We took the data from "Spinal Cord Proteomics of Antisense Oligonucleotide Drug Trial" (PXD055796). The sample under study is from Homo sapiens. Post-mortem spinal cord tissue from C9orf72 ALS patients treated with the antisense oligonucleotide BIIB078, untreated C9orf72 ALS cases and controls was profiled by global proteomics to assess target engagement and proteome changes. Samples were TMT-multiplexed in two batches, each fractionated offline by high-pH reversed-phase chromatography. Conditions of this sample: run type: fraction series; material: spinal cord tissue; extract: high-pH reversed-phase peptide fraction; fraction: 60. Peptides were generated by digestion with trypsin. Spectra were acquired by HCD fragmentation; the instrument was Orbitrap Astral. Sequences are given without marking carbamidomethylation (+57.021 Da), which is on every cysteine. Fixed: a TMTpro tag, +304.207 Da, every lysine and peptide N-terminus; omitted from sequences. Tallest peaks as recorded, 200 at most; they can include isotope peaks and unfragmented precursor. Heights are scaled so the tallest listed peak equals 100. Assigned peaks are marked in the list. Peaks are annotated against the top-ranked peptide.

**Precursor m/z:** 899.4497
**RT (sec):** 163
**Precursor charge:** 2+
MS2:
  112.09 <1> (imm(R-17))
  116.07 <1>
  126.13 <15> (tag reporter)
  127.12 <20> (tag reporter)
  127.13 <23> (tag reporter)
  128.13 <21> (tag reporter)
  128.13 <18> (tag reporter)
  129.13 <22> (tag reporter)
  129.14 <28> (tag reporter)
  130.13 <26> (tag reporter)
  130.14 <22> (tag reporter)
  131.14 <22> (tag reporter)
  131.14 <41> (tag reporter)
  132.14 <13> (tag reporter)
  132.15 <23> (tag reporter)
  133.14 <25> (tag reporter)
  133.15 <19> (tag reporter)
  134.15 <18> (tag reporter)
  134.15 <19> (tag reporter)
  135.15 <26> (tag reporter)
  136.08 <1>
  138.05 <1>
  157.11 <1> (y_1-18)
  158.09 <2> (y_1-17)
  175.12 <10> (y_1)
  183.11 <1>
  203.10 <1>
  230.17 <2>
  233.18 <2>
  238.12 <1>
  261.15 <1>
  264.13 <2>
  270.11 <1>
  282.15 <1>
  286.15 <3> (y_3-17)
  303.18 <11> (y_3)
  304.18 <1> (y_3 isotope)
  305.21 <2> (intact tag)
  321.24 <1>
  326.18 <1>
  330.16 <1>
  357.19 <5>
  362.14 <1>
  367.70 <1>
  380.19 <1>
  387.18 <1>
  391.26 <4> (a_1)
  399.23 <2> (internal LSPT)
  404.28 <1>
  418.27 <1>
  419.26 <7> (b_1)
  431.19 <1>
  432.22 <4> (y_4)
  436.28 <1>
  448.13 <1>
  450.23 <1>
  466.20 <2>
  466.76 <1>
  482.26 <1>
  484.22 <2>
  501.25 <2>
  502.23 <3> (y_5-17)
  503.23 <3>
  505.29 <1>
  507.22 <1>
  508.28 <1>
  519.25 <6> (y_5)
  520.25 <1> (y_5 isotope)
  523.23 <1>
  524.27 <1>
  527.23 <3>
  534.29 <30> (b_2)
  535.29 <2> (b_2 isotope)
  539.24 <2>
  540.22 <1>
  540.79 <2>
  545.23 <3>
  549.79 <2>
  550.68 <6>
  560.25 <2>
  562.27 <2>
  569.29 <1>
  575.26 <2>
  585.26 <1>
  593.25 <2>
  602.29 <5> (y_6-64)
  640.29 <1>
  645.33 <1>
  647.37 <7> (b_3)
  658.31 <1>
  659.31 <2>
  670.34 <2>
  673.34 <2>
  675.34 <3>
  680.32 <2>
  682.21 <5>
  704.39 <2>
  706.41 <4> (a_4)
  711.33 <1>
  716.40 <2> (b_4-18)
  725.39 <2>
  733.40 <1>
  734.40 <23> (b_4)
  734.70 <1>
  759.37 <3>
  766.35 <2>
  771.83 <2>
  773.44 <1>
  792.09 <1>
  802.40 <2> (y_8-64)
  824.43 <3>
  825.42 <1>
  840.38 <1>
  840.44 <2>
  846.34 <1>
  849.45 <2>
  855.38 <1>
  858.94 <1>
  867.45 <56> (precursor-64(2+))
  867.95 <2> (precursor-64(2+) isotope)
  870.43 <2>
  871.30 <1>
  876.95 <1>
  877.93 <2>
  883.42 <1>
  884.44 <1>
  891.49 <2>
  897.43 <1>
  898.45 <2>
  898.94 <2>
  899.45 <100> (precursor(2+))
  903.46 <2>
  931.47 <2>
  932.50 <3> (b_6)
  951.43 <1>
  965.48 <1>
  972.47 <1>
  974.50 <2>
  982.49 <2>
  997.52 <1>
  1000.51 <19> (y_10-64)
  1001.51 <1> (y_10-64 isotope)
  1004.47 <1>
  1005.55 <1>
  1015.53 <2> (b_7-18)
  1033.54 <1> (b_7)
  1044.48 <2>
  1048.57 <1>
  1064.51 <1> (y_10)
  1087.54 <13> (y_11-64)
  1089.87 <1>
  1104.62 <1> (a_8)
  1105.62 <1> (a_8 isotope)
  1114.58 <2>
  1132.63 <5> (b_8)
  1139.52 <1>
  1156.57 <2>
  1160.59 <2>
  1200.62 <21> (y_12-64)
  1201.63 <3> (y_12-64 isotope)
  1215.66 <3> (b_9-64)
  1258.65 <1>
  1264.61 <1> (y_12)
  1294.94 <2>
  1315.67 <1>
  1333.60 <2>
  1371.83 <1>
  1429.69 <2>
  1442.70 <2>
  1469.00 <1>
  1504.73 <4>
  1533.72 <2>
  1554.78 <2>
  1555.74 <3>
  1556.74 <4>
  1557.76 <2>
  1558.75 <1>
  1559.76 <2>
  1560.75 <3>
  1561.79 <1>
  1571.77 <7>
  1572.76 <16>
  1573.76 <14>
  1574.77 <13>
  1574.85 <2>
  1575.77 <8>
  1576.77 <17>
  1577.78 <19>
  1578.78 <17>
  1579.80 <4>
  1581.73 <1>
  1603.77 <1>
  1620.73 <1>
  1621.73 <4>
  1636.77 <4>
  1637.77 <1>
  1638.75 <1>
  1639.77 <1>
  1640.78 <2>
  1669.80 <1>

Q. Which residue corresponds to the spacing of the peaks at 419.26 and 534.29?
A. The gap equals 115.03 and corresponds to aspartate (D), which has a residue mass of 115.03.

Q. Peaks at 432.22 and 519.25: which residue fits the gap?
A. The match is serine (S): gap 87.03, residue mass 87.03.

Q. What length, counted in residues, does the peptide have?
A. It has 14 residues.

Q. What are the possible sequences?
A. NDLSPTTVM[+15.9949]SEGAR
Confidence in the match: high, 99%
Alternatives: n/a

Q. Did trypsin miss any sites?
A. Zero missed sites.

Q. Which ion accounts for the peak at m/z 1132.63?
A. What appears at m/z 1132.63 is b_8, namely the first 8 residues (NDLSPTTV), charge 1+.